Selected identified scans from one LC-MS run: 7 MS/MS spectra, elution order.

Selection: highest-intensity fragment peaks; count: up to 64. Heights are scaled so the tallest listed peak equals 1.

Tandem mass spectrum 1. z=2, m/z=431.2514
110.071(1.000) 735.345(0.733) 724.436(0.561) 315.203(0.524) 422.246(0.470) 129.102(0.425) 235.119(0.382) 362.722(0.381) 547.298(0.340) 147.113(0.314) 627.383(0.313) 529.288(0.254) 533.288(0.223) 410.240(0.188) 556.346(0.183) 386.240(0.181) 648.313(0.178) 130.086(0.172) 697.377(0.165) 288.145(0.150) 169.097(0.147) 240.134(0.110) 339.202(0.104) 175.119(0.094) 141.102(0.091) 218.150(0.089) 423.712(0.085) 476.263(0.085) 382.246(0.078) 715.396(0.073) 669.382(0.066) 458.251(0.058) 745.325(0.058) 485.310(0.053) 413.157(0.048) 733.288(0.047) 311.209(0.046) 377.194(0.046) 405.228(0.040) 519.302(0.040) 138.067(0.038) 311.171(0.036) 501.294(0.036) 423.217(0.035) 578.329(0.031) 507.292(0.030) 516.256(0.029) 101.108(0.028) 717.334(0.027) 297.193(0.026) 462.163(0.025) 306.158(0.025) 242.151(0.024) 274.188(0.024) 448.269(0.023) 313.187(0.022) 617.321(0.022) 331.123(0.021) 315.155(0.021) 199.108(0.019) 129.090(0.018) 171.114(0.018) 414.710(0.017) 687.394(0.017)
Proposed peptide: HPAAVAPAK
Confidence in the match: 99%
Alternative assignments: none in contention
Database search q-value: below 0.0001; Organism: Akkermansia muciniphila; Observed mass: 860.488 Da
Ion assignments: K immonium at 101.108, H immonium at 110.071, y1-H2O+ at 129.102, y1-NH3+ at 130.086, internal PA-CO at 141.102, y1+ at 147.113, internal PA at 169.097, internal AV at 171.114, y2+ at 218.150, b2+ at 235.119, internal PAA at 240.134, internal AAV at 242.151, b3-H2O+ at 288.145, y3-H2O+ at 297.193, b3+ at 306.158, internal AAVA at 313.187, y3+ at 315.203, internal PAAV at 339.202, y8++ at 362.722, b4+ at 377.194, y4+ at 386.240, internal PAAVA at 410.240, prec-H2O++ at 422.246, a5+ at 448.269, b5-H2O+ at 458.251, b5+ at 476.263, y5+ at 485.310, internal PAAVAP at 507.292, a6+ at 519.302, b6-H2O+ at 529.288, b6+ at 547.298, y6+ at 556.346, y7+ at 627.383, a8+ at 687.394, b8-H2O+ at 697.377, b8+ at 715.396, y8+ at 724.436
Apparently also in the isolation window: KSDQMVR [z=2] - y1+ at 175.119, y2+ at 274.188, y3+ at 405.228, y4+ at 533.288, y5+ at 648.313, y6+ at 735.345

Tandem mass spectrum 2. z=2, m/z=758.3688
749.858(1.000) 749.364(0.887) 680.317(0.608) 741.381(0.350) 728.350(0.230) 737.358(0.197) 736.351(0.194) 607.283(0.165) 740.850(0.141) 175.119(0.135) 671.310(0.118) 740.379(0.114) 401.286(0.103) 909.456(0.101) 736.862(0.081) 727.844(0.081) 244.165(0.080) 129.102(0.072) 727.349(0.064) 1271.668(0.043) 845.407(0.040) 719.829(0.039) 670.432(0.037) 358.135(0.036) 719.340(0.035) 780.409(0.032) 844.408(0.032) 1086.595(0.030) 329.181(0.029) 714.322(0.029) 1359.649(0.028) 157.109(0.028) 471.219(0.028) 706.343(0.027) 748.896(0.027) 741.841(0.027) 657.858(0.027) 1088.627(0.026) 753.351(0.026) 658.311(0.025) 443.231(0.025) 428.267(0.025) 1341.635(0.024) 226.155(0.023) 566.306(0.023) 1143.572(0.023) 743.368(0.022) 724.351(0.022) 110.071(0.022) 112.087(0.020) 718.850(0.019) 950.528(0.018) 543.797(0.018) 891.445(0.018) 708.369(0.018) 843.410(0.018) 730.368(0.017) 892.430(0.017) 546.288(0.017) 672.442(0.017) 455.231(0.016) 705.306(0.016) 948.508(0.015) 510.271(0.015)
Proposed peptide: RTSFDEYRTQGR
Confidence in the match: 90%
Alternative assignments: none in contention
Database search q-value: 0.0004; Organism: Akkermansia muciniphila; Observed mass: 1514.723 Da
Ion assignments: R-NH3 immonium at 112.087, y1-H2O+ at 157.109, y1+ at 175.119, y4-H2O+ at 443.231, y7++ at 455.231, b5+ at 607.283, b11++ at 671.310, y11++ at 680.317, prec-H2O++ at 749.364, prec-NH3++ at 749.858, y6+ at 780.409, y7-H2O+ at 891.445, y7-NH3+ at 892.430, y7+ at 909.456, b11+ at 1341.635

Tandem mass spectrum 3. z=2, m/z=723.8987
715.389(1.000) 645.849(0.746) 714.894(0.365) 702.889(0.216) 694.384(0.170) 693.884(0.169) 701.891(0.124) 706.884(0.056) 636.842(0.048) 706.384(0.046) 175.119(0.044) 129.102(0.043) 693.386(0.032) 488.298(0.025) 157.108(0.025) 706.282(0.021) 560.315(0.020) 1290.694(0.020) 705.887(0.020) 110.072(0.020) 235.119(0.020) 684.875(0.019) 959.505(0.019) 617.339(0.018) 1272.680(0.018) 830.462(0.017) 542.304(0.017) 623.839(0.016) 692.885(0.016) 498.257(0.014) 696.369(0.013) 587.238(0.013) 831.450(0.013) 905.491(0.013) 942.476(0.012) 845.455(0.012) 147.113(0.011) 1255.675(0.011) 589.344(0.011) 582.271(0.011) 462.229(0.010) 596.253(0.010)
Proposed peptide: FAIREGGRTVGAGR
Confidence in the match: 90%
Alternative assignments: none in contention
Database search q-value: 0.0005; Organism: Akkermansia muciniphila; Observed mass: 1445.783 Da
Ion assignments: y1-H2O+ at 157.108, y1+ at 175.119, b4+ at 488.298, y6-H2O+ at 542.304, y6+ at 560.315, a5+ at 589.344, b5+ at 617.339, b13++ at 636.842, prec-H2O++ at 714.894, prec-NH3++ at 715.389, y9+ at 830.462, y10-NH3+ at 942.476, y10+ at 959.505, b13+ at 1272.680

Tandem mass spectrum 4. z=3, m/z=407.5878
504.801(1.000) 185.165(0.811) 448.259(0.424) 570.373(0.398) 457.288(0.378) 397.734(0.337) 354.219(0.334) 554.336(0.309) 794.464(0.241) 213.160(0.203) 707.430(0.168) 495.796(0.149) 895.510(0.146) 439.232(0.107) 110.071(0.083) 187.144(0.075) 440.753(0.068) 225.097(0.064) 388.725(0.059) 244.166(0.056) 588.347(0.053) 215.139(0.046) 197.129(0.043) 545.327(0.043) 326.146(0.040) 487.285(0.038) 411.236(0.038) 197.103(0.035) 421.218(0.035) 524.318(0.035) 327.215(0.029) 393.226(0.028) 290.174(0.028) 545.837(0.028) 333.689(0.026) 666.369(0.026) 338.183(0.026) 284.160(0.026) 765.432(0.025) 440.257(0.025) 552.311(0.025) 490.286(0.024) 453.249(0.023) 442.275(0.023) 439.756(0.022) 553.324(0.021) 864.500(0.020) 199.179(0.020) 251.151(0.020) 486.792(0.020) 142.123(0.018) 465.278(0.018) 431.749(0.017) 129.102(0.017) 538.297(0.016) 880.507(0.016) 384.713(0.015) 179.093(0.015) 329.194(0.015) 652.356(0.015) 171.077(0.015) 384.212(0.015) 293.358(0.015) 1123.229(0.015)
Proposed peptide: LVLTSHLGRPK
Confidence in the match: 99%
Alternative assignments: none in contention
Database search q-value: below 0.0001; Organism: Akkermansia muciniphila; Observed mass: 1219.742 Da
Ion assignments: H immonium at 110.071, y1-H2O+ at 129.102, a2+ at 185.165, internal LT-CO at 187.144, internal SH-CO at 197.103, internal LT-H2O at 197.129, b2+ at 213.160, internal LT at 215.139, internal SH at 225.097, y2+ at 244.166, internal HL at 251.151, internal TSH at 326.146, internal LGR at 327.215, internal SHL at 338.183, y6++ at 354.219, y7++ at 397.734, internal LTSH at 439.232, y4-NH3+ at 440.257, y8++ at 448.259, y4+ at 457.288, y9-H2O++ at 495.796, y9++ at 504.801, y10-H2O++ at 545.327, y10++ at 554.336, y5+ at 570.373, y6+ at 707.430, y7+ at 794.464, y8+ at 895.510

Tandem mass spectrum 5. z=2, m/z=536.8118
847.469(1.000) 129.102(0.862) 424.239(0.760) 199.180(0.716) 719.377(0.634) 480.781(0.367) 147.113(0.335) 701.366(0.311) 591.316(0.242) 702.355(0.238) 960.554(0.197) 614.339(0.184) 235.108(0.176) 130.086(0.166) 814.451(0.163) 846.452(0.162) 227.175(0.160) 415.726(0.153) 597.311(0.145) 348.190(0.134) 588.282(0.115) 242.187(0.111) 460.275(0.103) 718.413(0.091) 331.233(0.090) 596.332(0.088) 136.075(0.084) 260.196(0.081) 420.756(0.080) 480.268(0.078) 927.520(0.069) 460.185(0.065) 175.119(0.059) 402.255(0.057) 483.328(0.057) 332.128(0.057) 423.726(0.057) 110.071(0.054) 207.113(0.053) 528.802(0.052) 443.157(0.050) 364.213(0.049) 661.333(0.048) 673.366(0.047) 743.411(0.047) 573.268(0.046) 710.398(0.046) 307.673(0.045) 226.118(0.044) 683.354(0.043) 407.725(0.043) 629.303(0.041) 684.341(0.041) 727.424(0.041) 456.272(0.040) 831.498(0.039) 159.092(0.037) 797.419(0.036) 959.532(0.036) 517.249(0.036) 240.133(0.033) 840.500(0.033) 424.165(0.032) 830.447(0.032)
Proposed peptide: ILGKDAAWAK
Confidence in the match: 90%
Alternative assignments: none in contention
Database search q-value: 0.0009; Organism: Akkermansia muciniphila; Observed mass: 1071.609 Da
Ion assignments: y1-H2O+ at 129.102, y1-NH3+ at 130.086, y1+ at 147.113, W immonium at 159.092, a2+ at 199.180, b2+ at 227.175, y8++ at 423.726, y9++ at 480.268, y6+ at 661.333, y8+ at 846.452, y9+ at 959.532

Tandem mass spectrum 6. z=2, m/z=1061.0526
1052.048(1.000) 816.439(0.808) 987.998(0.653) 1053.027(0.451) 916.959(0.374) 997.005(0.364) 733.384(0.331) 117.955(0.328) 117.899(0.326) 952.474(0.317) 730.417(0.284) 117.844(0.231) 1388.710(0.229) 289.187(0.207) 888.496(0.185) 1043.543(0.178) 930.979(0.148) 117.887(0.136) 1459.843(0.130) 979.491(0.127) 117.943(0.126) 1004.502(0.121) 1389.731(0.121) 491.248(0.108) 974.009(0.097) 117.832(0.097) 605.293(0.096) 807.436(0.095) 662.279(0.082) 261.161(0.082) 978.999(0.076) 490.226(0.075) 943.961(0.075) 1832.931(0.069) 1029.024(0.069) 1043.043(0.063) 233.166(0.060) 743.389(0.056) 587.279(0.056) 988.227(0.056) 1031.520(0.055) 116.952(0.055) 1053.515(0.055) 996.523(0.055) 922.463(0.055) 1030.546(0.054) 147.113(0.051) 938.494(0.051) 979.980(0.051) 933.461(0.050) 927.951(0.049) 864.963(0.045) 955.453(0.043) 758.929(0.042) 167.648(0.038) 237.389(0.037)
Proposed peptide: LFNDGDTKLRLDKNSDAAK
Confidence in the match: 99%
Alternative assignments: none in contention
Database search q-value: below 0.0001; Organism: Akkermansia muciniphila; Observed mass: 2120.091 Da
Ion assignments: y1+ at 147.113, a2+ at 233.166, b2+ at 261.161, y3+ at 289.187, b4+ at 490.226, y5+ at 491.248, y6-H2O+ at 587.279, y6+ at 605.293, b6+ at 662.279, y13++ at 730.417, y7+ at 733.384, y15-H2O++ at 807.436, y15++ at 816.439, y16-H2O++ at 864.963, b16++ at 916.959, y17-NH3++ at 922.463, y17++ at 930.979, b17-NH3++ at 943.961, b17++ at 952.474, b18-H2O++ at 978.999, b18-NH3++ at 979.491, b18++ at 987.998, b9+ at 1004.502, prec-H2O++ at 1052.048, b12+ at 1388.710, y13+ at 1459.843, b16+ at 1832.931

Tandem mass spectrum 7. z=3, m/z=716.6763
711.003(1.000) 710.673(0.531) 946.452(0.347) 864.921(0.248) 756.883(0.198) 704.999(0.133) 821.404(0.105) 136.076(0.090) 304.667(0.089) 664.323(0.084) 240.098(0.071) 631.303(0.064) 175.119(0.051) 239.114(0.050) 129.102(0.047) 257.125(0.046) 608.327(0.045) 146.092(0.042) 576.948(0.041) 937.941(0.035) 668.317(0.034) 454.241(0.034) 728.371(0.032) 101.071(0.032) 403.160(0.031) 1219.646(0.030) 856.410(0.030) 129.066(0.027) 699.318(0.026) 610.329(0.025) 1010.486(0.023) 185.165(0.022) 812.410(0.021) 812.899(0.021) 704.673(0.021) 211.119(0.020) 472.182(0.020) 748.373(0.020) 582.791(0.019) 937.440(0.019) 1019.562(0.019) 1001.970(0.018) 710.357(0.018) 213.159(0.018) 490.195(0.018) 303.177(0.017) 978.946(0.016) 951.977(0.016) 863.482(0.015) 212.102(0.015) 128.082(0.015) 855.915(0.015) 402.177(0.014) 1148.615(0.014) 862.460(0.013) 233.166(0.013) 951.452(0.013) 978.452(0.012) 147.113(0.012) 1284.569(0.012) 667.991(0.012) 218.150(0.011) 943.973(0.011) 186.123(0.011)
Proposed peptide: QQYSEGKYQEALDNYRR
Confidence in the match: 99%
Alternative assignments: none in contention
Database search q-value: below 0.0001; Organism: Akkermansia muciniphila; Observed mass: 2147.007 Da
Ion assignments: a1+ at 101.071, Y immonium at 136.076, y1+ at 175.119, internal GK at 186.123, b2-H2O+ at 239.114, b2-NH3+ at 240.098, b2+ at 257.125, y4++ at 304.667, b3-H2O+ at 402.177, b3-NH3+ at 403.160, y7++ at 454.241, b4-NH3+ at 490.195, y14+++ at 576.948, y9++ at 582.791, y4+ at 608.327, y15+++ at 631.303, y10++ at 664.323, prec-H2O+++ at 710.673, prec-NH3+++ at 711.003, y11++ at 728.371, y12-NH3++ at 748.373, y12++ at 756.883, y13++ at 821.404, y14-H2O++ at 855.915, y14-NH3++ at 856.410, y14++ at 864.921, y15-H2O++ at 937.440, y15-NH3++ at 937.941, y15++ at 946.452, b16-H2O++ at 978.452, b16-NH3++ at 978.946, y16-NH3++ at 1001.970, y16++ at 1010.486

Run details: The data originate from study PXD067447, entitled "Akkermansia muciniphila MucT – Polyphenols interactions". The material is from Akkermansia muciniphila ATCC BAA-835. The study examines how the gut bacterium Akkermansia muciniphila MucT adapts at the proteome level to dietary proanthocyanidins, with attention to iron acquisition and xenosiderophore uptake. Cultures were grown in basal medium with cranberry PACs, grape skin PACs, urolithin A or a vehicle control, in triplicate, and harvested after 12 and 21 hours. Experimental condition: strain: MucT (ATCC BAA-835); material: cells; medium: basal medium; treatment: vehicle control; time: 21 h. Proteolysis: trypsin. Spectra from Orbitrap Exploris 480, fragmentation method HCD.